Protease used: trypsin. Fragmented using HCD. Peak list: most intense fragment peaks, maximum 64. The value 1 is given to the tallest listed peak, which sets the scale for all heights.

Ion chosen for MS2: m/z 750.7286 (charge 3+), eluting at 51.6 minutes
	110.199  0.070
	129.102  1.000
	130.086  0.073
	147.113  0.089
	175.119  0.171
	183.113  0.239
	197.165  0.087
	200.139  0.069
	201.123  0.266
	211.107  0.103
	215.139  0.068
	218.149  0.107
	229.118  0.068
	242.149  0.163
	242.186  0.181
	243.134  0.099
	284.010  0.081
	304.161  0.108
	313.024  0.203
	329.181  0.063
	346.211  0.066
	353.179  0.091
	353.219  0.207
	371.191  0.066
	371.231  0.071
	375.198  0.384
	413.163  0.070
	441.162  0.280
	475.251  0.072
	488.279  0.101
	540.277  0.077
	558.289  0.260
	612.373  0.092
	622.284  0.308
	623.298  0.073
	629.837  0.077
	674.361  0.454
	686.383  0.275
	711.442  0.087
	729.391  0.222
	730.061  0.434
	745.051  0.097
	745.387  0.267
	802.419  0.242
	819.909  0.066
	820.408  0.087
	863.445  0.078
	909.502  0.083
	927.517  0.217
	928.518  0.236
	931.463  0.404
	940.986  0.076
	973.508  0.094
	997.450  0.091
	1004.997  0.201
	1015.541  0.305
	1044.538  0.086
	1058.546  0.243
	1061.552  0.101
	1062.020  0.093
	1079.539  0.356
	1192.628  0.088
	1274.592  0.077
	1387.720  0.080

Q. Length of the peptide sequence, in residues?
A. 19 residues in total.

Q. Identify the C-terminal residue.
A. Lysine, symbol K.

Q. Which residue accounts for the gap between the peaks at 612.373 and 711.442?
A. Observed 99.069, residue mass 99.068, matched to valine (V).

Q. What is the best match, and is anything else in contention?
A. KLELQVESMLSEIKM(+15.99)EQAK
Assignment confidence: firm

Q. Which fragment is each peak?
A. y1 +K 147.11 | y2 +A 218.15 | y3 +Q 346.21 | y4 +E 475.25 | y5 +M(+15.99) 622.28 | y9 1079.54 | y9(2+) 540.28 | y10 +L 1192.63 | y14(2+) 819.91 | y17(2+) +ELQ 1005.00 | y18(2+) +L 1061.55 | b2 +KL 242.19 | b3 +E 371.23 | b5 +LQ 612.37 | b6 +V 711.44 | b8 +ES 927.52 | b9 +M 1058.55 | b11(2+) +LS 629.84 | b12 +E 1387.72 | y1-18 129.10 | y1-17 130.09 | y2-18 200.14 | y2-17 201.12 | y3-17 329.18 | y5-64 558.29 | y6-64 686.38 | y8-64 928.52 | y9-64 1015.54 | y16-18(2+) 931.46 | b3-18 353.22 | b8-18 909.50 | precursor-17(3+) 745.05 | internal ELQ 371.19 | y14(2+) M+1 820.41

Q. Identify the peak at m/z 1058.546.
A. The identity of the m/z 1058.546 peak is b9: the first 9 residues (KLELQVESM), charge 1+.

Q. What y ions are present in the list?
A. y1, y2, y3, y4, y5, y9, y10, y14, y17 and y18.

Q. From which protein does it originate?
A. Optineurin (OPTN, Q96CV9), residues 360 to 378.